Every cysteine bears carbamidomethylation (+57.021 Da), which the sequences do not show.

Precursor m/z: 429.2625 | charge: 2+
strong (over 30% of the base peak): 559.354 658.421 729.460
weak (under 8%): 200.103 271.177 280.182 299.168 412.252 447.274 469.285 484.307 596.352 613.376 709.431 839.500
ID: GAAVIK[Lactyl]AR (leaning)
Precursor neutral mass: 856.510 Da
What each peak is: 200.103 [b3]; 271.177 [a4]; 280.182 [y4^2]; 299.168 [b4]; 412.252 [b5]; 559.354 [y4]; 658.421 [y5]; 729.460 [y6]

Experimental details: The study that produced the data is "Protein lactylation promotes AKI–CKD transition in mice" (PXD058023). The sample material stems from Mus musculus. Sample details: material: kidney. Protein cleavage by trypsin. Instrument of acquisition: timsTOF Pro. Fragment peaks have been charge-reduced to 1+ wherever their charge could be determined.